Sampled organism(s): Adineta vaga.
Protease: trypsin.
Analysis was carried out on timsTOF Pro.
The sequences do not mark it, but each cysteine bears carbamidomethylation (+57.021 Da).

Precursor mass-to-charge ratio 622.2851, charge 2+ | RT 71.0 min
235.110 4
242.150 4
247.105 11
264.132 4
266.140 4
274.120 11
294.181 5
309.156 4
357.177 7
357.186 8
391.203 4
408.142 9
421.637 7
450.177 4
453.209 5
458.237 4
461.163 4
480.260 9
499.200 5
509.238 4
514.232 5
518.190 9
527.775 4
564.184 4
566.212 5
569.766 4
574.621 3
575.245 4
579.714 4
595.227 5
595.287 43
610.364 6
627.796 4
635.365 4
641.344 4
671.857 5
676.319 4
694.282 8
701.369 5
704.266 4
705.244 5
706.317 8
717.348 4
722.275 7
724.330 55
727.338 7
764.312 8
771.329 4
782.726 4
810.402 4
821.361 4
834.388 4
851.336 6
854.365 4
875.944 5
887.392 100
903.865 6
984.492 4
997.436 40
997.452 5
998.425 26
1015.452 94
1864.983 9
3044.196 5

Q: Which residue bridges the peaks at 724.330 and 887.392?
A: The interval measures 163.062 and matches tyrosine (Y), residue mass 163.063.

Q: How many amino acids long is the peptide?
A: Number of residues: 9.

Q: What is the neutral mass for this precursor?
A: 1242.556 Da, obtained as 2 × (m/z − 1.00728).

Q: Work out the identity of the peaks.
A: 887.39 [y6] | 1015.45 [y7] | 724.33 [y5] | 595.29 [y4] | 997.44 [y7-H2O] | 998.43 [y7-NH3] | 408.14 [int. YED] | 480.26 [y3] | 706.32 [y5-H2O] | 764.31 [b6] | 357.18 [b3] | 294.18 [y2] | 242.15 [int. IQ]

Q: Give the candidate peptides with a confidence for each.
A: DIQYEDWFK [firm]

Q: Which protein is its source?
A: Protein farnesyltransferase subunit beta (XAT740_LOCUS3563, A0A813TDG4, Adineta ricciae), residues 777 to 785; it is shared, with other genes numbering 3.

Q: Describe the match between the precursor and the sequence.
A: Error 0.0 ppm vs. calculated m/z 622.2851.

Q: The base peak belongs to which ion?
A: The signal at m/z 887.392 is annotated y6: the last 6 residues (YEDWFK), charge 1+.